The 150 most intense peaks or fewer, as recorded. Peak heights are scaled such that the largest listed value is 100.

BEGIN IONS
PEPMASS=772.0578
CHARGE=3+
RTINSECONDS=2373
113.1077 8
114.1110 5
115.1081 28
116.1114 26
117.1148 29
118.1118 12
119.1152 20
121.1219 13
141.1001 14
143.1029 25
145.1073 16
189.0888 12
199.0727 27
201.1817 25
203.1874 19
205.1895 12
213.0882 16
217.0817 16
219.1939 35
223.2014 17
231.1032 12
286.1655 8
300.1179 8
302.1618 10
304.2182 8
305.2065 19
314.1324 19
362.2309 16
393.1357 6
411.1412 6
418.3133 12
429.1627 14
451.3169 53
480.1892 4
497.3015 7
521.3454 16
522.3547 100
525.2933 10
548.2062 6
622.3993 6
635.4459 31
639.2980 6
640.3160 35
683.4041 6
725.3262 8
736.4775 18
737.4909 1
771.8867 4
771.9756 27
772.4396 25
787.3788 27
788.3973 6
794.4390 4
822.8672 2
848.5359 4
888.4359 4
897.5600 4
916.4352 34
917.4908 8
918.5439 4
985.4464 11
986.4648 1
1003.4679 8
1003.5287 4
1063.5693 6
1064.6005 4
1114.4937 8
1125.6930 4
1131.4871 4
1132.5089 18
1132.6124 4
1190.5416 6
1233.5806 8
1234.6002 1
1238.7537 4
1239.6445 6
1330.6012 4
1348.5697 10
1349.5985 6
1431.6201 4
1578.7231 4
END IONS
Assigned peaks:
y1	451.3169
y2	522.3547
y3	635.4459
y4	736.4775
b1	362.2309
b2	525.2933
b3	640.3160
b4	787.3788
b5	916.4352
b6	1003.4679
b7	1132.5089
b8	1233.5806
b9	1348.5697
b6-H2O	985.4464
b7-H2O	1114.4937
b10-H2O	1431.6201
a2	497.3015
a5	888.4359
int. ES-H2O	199.0727
int. ES	217.0817
reporter	113.1077
reporter	114.1110
reporter	115.1081
reporter	116.1114
reporter	117.1148
reporter	118.1118
reporter	119.1152
reporter	121.1219
Likeliest peptide: [iTRAQ8plex]-GYDFESETDTETIAK[iTRAQ8plex]
Confidence: 99%
Error: +1.8 ppm
Share of listed intensity explained: 54%
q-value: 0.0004
Protein's organism: Homo sapiens
Precursor neutral mass: 2313.152 Da
Order not shown by the fragments: T10-E11

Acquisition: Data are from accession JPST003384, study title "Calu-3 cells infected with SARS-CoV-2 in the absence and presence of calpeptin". The biological source of the sample is Homo sapiens. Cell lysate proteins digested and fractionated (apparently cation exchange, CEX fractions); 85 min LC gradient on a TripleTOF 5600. Experimental condition: strain: Calu-3; material: cells. Digestion: trypsin. Acquired on TripleTOF 5600.